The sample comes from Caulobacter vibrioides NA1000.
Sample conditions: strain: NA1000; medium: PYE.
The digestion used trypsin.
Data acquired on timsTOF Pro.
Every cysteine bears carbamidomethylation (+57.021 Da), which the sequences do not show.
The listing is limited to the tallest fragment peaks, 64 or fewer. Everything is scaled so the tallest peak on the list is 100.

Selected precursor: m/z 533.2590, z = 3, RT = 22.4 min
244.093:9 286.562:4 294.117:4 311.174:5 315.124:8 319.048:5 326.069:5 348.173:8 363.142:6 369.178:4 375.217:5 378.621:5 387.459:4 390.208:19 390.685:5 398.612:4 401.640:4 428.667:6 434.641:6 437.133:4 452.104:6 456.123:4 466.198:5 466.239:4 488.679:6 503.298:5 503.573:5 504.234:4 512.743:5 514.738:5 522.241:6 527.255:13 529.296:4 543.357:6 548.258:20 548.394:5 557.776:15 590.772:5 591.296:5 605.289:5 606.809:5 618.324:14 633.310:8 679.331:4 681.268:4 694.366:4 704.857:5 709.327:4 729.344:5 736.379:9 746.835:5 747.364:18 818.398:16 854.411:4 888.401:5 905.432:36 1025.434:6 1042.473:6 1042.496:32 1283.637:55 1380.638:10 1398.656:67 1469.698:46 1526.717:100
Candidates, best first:
#1 AGADGIAHSAEDLSQR, very strong, 99%
Mods: none; Formula: C64H104N22O26; Monoisotopic mass: 1596.7492 Da; Error: +3.7 ppm; Share of listed intensity explained: 69%; Cleavages seen: 11 of 15; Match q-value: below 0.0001; Organism: Caulobacter vibrioides; Observed mass: 1596.755 Da
Annotation: 244.093 -> int(GAD), 315.124 -> b4, 390.208 -> y3, 390.685 -> b9++, 503.298 -> y4, 512.743 -> y9-H2O++, 527.255 -> precursor-H2O+++, 548.258 -> y10-H2O++, 605.289 -> y11-NH3++, 618.324 -> y5, 633.310 -> y12-H2O++, 729.344 -> y6-H2O, 747.364 -> y6, 818.398 -> y7, 888.401 -> y8-NH3, 905.432 -> y8, 1042.496 -> y9, 1283.637 -> y12, 1380.638 -> y13-H2O, 1398.656 -> y13, 1469.698 -> y14, 1526.717 -> y15